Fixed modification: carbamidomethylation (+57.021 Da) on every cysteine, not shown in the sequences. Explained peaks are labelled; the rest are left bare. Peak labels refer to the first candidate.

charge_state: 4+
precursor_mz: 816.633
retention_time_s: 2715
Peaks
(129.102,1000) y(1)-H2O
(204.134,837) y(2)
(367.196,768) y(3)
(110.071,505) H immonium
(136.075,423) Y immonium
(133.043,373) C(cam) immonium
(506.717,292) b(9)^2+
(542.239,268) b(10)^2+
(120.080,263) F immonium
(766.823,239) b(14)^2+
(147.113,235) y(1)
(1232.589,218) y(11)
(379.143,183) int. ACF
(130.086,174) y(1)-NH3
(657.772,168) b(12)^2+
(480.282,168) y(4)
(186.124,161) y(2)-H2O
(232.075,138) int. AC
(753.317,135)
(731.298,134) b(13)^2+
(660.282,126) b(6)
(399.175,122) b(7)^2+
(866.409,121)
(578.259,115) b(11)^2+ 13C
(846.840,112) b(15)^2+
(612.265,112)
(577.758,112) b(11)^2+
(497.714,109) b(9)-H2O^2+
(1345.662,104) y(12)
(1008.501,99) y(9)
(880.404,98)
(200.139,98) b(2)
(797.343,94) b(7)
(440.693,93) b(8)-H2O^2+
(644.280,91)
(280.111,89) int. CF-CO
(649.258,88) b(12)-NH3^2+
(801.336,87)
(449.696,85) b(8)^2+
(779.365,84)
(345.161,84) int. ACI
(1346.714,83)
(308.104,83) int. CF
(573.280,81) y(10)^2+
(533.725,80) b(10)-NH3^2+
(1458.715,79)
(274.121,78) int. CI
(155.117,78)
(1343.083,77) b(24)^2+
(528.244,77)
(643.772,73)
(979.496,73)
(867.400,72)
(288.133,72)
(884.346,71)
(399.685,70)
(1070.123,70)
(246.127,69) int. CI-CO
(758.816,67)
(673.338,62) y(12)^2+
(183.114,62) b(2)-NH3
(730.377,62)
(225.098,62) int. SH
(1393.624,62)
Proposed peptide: KASEEDHTNAACFACILLSHGEENVIYGK
Estimated confidence: 99%
Intensity explained: 83% | Source protein: Caspase-7 (CASP7, P55210) | Location: 125-153 | Taxon: Homo sapiens | Stretches of unproven order: K1-A2, S3-D6, G21-N24

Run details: Source species: Homo sapiens. The proteins underwent trypsin digestion. Acquisition: HCD on LTQ Orbitrap Velos.